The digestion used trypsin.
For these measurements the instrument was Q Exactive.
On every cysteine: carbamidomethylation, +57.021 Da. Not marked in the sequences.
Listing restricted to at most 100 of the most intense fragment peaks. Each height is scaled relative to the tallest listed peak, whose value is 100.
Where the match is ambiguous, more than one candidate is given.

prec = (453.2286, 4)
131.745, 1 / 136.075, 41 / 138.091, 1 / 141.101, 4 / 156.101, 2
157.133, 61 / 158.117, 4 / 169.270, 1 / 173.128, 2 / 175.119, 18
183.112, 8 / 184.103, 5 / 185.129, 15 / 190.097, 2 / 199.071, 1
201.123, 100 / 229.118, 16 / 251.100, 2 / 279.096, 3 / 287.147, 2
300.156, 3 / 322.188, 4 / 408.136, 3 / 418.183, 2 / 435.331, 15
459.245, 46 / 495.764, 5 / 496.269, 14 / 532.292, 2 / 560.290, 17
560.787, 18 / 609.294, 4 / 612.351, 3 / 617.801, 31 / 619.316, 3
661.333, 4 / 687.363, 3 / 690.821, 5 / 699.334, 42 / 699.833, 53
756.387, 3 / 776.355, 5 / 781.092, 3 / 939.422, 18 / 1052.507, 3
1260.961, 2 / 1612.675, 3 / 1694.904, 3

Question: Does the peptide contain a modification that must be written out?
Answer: Modifications to report: none.

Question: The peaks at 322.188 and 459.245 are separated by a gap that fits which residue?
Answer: A difference of 137.057 is observed; it matches histidine (H), residue mass 137.059.

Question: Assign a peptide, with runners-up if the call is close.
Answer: ALDLYDEFRIDHFR - near certain, 99%

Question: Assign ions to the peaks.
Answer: y1 = 175.119, y2 = 322.188, y3 = 459.245, y5 = 687.363, y7^2+ = 495.764, y8^2+ = 560.290, y9^2+ = 617.801, y10^2+ = 699.334, b2 = 185.129, b3 = 300.156, y9-NH3^2+ = 609.294, y10-NH3^2+ = 690.821, a2 = 157.133, int. LD-CO = 201.123, int. LD = 229.118, int. YD = 279.096, int. FRID = 532.292, Imm-Y = 136.075, y8^2+ M+1 = 560.787, y10^2+ M+1 = 699.833

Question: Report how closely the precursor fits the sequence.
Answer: Since the calculated m/z is 453.2284, the error works out to +0.4 ppm.

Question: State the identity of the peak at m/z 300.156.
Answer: At m/z 300.156 the ion is b3, which denotes the first 3 residues (ALD), charge 1+.